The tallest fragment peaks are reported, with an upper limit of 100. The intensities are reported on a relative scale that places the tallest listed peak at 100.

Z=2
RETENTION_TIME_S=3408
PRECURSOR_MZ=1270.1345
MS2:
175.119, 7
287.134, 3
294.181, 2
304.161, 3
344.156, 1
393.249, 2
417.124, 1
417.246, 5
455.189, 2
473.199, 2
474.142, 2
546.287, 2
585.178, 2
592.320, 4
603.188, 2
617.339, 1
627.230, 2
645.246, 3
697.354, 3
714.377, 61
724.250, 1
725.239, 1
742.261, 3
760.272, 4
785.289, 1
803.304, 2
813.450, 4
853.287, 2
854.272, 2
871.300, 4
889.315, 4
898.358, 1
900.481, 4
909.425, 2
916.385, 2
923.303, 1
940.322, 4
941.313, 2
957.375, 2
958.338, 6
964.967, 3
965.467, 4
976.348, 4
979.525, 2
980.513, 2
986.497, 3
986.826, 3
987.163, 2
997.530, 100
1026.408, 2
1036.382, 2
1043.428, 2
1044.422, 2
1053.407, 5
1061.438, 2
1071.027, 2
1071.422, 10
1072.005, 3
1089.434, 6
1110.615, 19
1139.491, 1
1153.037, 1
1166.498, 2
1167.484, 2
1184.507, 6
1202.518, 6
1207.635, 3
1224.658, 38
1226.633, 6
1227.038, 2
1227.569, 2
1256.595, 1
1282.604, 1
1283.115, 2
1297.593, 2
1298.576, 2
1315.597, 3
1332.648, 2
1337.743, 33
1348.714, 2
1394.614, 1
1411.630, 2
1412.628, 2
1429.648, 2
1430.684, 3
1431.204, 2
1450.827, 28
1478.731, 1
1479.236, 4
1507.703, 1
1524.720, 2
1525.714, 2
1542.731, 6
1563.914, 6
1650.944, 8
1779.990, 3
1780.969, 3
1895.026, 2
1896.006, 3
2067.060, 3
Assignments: 175.119 = y1, 287.134 = b3, 304.161 = y2, 344.156 = b4, 417.124 = internal-EGDD, 417.246 = y3, 455.189 = b5-H2O, 473.199 = b5, 546.287 = y4, 627.230 = b7-H2O, 645.246 = b7, 697.354 = y6-NH3, 714.377 = y6, 742.261 = b8-H2O, 760.272 = b8, 813.450 = y7, 871.300 = b9-H2O, 889.315 = b9, 900.481 = y8, 958.338 = b10-H2O, 976.348 = b10, 979.525 = y9-H2O, 980.513 = y9-NH3, 997.530 = y9, 1061.438 = a11, 1071.422 = b11-H2O, 1089.434 = b11, 1110.615 = y10, 1184.507 = b12-H2O, 1202.518 = b12, 1207.635 = y11-NH3, 1224.658 = y11, 1297.593 = b13-H2O, 1298.576 = b13-NH3, 1315.597 = b13, 1337.743 = y12, 1411.630 = b14-H2O, 1412.628 = b14-NH3, 1429.648 = b14, 1450.827 = y13, 1524.720 = b15-H2O, 1525.714 = b15-NH3, 1542.731 = b15, 1563.914 = y14, 1650.944 = y15, 1779.990 = y16, 1895.026 = y17, 2067.060 = y19
Proposed sequence: TGQGEGDDESIIINLPSVPAEIER - secure
Elemental formula: C107H175N29O42; Precursor error: +3.7 ppm; Share of listed intensity explained: 79%; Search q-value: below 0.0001; From protein: Tellurium resistance protein (FRAAL0606, Q0RT23); Location: 86-109; Order not fixed by the main ion series: T1-Q3, G6-D7, P19-A20

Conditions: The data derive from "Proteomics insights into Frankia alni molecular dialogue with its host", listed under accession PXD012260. Derived from Frankia alni ACN14a. The sample: strain: ACN14a. Protease for the digest: trypsin. Instrument used: Q Exactive.